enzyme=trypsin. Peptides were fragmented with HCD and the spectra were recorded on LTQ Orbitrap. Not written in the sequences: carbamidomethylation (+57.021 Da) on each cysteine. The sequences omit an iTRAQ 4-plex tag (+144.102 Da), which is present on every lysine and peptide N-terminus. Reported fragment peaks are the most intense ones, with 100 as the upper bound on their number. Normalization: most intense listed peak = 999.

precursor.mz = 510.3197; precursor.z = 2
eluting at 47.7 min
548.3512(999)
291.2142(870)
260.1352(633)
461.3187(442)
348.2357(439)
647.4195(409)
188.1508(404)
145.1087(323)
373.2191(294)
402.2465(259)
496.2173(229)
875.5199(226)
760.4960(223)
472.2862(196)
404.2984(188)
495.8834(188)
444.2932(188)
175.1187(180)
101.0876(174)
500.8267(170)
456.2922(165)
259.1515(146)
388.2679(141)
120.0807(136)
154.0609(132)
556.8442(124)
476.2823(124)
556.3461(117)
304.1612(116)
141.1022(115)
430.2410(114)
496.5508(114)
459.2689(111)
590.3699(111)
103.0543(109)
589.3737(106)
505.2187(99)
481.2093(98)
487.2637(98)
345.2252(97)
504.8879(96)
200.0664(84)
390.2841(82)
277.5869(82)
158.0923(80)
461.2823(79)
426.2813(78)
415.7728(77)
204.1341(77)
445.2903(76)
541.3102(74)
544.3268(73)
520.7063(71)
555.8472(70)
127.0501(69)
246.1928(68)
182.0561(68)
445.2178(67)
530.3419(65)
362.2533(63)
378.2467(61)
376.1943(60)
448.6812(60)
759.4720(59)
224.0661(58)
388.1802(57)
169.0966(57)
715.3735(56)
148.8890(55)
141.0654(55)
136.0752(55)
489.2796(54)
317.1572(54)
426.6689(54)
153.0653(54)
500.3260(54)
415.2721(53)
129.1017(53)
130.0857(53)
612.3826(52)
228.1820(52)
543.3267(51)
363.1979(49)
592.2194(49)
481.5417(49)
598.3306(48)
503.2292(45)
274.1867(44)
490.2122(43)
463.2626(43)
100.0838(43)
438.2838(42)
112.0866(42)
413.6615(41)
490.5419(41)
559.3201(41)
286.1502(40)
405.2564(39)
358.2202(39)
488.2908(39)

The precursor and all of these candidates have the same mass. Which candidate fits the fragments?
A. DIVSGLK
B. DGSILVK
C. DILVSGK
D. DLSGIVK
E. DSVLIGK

The answer is DIVSGLK, option A.

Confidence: good
Runners-up: DLVSGLK (speculative)
Peak assignments (first sequence):
ion	m/z
intact tag	145.1087
b_1	260.1352
y_1-NH3	274.1867
y_1	291.2142
a_2	345.2252
b_2	373.2191
y_2	404.2984
a_3	444.2932
y_3	461.3187
b_3	472.2862
y_4-H2O	530.3419
b_4-H2O	541.3102
y_4	548.3512
b_4	559.3201
b_5-H2O	598.3306
y_5	647.4195
y_6	760.4960